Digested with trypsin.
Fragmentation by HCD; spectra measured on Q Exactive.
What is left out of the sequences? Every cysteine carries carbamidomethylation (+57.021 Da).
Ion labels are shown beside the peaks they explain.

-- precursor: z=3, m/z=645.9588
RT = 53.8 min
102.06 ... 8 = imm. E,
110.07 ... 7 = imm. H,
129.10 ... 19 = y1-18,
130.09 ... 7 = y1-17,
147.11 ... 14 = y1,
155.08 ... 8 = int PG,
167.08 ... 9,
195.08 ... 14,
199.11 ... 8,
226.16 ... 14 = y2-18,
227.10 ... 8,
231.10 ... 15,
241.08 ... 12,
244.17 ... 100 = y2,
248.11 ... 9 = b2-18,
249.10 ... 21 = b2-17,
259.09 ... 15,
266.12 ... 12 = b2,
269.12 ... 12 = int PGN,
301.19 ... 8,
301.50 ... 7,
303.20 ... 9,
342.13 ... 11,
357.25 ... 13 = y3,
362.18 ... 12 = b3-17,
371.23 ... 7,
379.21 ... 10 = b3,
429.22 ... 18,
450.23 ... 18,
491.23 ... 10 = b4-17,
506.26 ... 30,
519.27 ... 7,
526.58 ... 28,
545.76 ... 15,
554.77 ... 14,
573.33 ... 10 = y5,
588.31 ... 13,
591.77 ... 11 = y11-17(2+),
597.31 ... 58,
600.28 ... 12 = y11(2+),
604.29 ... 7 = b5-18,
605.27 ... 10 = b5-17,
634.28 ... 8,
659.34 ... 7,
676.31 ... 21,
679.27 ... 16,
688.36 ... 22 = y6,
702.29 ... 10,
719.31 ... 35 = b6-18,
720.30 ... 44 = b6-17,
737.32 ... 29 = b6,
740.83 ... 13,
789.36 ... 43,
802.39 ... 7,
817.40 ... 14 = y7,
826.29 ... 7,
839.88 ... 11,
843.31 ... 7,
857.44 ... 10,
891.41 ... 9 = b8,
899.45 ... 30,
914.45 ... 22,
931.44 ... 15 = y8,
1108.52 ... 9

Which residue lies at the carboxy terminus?
Lysine, i.e. K.

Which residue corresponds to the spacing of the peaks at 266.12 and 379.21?
For a gap of 113.09, the match is leucine or isoleucine (L/I), with residue mass 113.08.

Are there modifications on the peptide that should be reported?
No.

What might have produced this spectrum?
QHLENDPGNNEDTDIPK (0.99)

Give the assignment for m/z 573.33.
The peak at m/z 573.33 is the ion y5, which here means the last 5 residues (TDIPK), charge 1+.

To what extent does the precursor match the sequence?
The mass error is -3.1 ppm, as the calculated m/z is 645.9608.

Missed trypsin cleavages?
None.

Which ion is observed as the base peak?
m/z 244.17 is assigned as y2, that is, the last 2 residues (PK), charge 1+.